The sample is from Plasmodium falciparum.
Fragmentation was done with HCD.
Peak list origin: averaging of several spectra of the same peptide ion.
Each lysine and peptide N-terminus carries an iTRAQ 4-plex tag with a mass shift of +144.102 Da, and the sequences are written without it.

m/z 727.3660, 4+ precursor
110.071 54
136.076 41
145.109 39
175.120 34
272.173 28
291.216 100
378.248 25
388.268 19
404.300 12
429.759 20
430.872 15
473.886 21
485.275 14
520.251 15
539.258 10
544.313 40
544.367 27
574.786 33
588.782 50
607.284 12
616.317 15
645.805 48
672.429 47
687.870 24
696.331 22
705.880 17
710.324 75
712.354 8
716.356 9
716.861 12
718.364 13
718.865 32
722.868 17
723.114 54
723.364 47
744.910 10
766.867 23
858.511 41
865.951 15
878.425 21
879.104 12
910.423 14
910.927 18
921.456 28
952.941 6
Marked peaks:
ion	m/z
y1+ +R	175.12
y2+ +P	272.17
y3+ +K	544.37
y4+ +Q	672.43
y5+ +W	858.51
y5++	429.76
y7++ +TQ	544.31
y10++ +TGE	687.87
y13++ +NEI	865.95
b4+	616.32
b7++ +PYY	520.25
b8++ +H	588.78
b9++ +N	645.81
b9+++	430.87
b10++ +E	710.32
b10+++	473.89
b11++ +I	766.87
b14++ +TGE	910.42
b14+++	607.28
b19+++	879.10
y6-NH3++	485.28
parent-H2O++++	722.87
parent-NH3++++	723.11
imm. H	110.07
imm. Y	136.08
intact tag	145.11
parent-NH3++++ isotope	723.36
b14++ isotope	910.93
Peptide matches:
1. EEGRPYYHNEITGETQWQKPR - firm
Molecular formula: C123[13C]6H192N36[15N]2O39 | Intensity explained: 70% | Bonds covered: 12 of 20 | Order taken from the database: E1-R4, P5-Y7, T12-E14, T15-Q16